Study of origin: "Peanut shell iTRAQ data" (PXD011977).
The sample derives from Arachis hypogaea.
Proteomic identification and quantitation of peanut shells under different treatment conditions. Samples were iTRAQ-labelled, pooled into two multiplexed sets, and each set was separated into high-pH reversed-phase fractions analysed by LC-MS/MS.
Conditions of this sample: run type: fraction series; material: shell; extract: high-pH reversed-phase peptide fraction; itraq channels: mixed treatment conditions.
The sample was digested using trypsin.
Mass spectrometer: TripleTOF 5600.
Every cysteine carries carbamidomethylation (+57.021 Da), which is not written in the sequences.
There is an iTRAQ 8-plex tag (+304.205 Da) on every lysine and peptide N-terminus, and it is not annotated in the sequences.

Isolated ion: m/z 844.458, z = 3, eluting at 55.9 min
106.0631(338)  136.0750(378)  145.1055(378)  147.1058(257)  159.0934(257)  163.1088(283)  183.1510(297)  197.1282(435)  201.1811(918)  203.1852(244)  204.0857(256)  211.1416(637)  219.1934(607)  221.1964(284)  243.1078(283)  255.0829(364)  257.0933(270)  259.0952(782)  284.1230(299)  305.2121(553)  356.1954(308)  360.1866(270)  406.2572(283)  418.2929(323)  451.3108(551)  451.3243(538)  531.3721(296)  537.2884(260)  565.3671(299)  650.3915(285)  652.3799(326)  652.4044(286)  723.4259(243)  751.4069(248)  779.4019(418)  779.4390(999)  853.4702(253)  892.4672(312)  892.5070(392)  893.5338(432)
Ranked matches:
1) TMLELLNQLDGFEASNK - near certain
Modified residues: only the fixed ones; Chemical formula: C97[13C]14H183N27[15N]2O35S; Cleavages seen: 8 of 16; Residues the ladder does not order: M2-L3, L6-E13
What each peak is:
451.32,y1 +K
565.37,y2 +N
652.40,y3 +S
723.43,y4 +A
406.26,b1 +T
650.39,b3 +ML
779.44,b4 +E
892.51,b5 +L
356.20,internal LNQ